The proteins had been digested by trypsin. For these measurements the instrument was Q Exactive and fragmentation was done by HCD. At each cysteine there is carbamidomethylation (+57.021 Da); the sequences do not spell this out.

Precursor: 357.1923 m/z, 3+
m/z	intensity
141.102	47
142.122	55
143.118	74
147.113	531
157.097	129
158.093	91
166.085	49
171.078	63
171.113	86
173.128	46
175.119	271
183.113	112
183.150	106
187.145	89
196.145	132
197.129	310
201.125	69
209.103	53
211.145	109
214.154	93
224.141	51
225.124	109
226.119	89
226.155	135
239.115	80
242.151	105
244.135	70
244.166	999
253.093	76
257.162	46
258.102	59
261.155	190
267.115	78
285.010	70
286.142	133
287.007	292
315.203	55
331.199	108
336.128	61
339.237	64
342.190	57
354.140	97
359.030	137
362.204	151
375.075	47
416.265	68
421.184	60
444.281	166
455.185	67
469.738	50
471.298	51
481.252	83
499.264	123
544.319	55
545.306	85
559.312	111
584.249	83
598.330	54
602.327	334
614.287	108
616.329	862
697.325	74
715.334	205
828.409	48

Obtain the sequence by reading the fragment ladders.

Precursor neutral mass is 1068.555 Da (m/z 357.1923, charge state 3+).

Here is the y series, read from the C-terminus and starting from water plus a proton (19.018):
y1 147.113: +128.095 = K
y2 261.155: +114.042 = N
y3 362.204: +101.049 = T
y4 499.264: +137.060 = H
y5 614.287: +115.023 = D
y6 715.334: +101.047 = T
y7 828.409: +113.075 = L/I
Last y -> MH+ (whole peptide): 241.15 = possibly L/I + Q

The steps fix <gap 241.15>LTDHTNK, where a mass stands for residues that they leave open. Any L could be I.

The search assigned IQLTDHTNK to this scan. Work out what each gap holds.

Gap 241.15 -> IQ (241.143)
Peptide mass: 1068.556 Da (calculated).

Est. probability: 0.99
Marked peaks: 147.113 (y1+); 214.154 (a2+); 224.141 (b2-H2O+); 225.124 (b2-NH3+); 239.115 (y6+++); 242.151 (b2+); 261.155 (y2+); 336.128 (int(TDH-H2O)); 354.140 (int(TDH)); 362.204 (y3+); 455.185 (int(TDHT)); 469.738 (y8-H2O++); 481.252 (y4-H2O+); 499.264 (y4+); 614.287 (y5+); 697.325 (y6-H2O+); 715.334 (y6+); 828.409 (y7+)